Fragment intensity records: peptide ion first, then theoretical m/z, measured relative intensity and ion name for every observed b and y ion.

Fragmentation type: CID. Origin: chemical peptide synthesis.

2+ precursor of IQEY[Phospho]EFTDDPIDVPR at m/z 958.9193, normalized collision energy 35
272.172	10	y2+
371.240	29	y3+
486.267	20	y4+
587.791	3	y10++
599.351	3	y5+
614.222	12	b4+
652.312	5	y11++
696.404	100	y6+
743.265	23	b5+
773.827	5	y12++
811.431	57	y7+
838.348	20	y13++
890.333	29	b6+
902.377	13	y14++
926.458	71	y8+
991.381	11	b7+
1027.505	39	y9+
1106.408	35	b8+
1174.574	29	y10+
1221.435	68	b9+
1303.616	26	y11+
1318.488	3	b10+
1431.572	14	b11+
1546.646	32	y12+
1645.667	53	b13+
1675.689	11	y13+
1742.720	4	b14+

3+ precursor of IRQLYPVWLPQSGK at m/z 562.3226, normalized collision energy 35
258.642	4	y5++
291.166	2	y3+
315.184	5	y6++
337.703	8	b5++
386.229	57	b6++
408.224	48	y7++
419.225	1	y4+
435.763	91	b7++
506.285	55	y9++
511.335	7	b4+
516.278	100	y5+
528.803	67	b8++
585.345	88	b9++
587.816	6	y10++
629.362	29	y6+
633.872	2	b10++
674.398	46	b5+
697.901	2	b11++
741.417	3	b12++
815.441	90	y7+
870.520	31	b7+
914.509	5	y8+
1011.562	9	y9+
1056.599	4	b8+
1169.683	2	b9+

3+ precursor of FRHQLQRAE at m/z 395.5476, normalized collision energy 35
148.060	8	y1+
219.098	3	y2+
221.121	20	b3++
252.132	2	y4++
285.151	72	b4++
304.177	17	b2+
308.674	6	y5++
341.693	41	b5++
372.704	12	y6++
375.199	34	y3+
405.722	3	b6++
441.236	81	b3+
483.773	13	b7++
503.257	100	y4+
519.284	16	y8++
569.294	26	b4+
616.341	47	y5+
682.378	2	b5+
744.400	8	y6+

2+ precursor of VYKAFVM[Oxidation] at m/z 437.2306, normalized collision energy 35
166.053	16	y1+
263.139	27	b2+
265.122	16	y2+
354.708	2	b6++
391.234	3	b3+
412.190	5	y3+
462.271	3	b4+
483.227	8	y4+
609.340	13	b5+
611.322	100	y5+
708.408	25	b6+
774.385	21	y6+

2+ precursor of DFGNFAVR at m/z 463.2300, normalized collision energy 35
175.119	14	y1+
263.103	31	b2+
274.187	9	y2+
320.124	5	b3+
345.224	22	y3+
405.716	7	y7++
434.167	10	b4+
492.293	20	y4+
581.235	10	b5+
606.336	9	y5+
652.273	3	b6+
663.357	100	y6+
751.341	6	b7+